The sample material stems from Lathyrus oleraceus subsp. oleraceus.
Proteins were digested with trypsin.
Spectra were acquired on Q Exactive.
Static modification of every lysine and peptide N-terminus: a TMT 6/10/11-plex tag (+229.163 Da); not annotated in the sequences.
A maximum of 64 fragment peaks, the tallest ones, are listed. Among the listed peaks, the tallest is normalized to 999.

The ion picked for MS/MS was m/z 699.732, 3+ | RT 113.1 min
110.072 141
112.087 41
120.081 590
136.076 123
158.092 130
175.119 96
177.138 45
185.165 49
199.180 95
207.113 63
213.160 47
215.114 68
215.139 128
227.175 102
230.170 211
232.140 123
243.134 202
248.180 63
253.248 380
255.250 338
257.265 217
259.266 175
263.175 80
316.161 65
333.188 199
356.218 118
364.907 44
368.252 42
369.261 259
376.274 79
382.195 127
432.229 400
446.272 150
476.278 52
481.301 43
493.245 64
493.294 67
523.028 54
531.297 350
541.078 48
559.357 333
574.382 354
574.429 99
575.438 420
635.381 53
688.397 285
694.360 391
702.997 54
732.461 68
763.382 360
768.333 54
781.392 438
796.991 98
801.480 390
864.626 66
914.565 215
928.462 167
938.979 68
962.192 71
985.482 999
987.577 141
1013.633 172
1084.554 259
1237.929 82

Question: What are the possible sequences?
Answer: SDVYSFGVVLLELLTGR
P(correct): 0.85
Alternative assignments: something else (0.15)

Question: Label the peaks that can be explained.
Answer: immonium R-NH3 at 112.087 | immonium F at 120.081 | immonium Y at 136.076 | y1-NH3 at 158.092 | y1 at 175.119 | int VL-CO at 185.165 | int LL-CO at 199.180 | int VL at 213.160 | y2-NH3 at 215.114 | int LT at 215.139 | int LL at 227.175 | tag ion at 230.170 | y2 at 232.140 | int LE at 243.134 | y3-NH3 at 316.161 | y3 at 333.188 | int LLE at 356.218 | b2 at 432.229 | y4 at 446.272 | b3 at 531.297 | y5 at 559.357 | y6 at 688.397 | b4 at 694.360 | b5-H2O at 763.382 | b5 at 781.392 | y7 at 801.480 | y8 at 914.565 | b6 at 928.462 | b7 at 985.482 | y9 at 1013.633 | b8 at 1084.554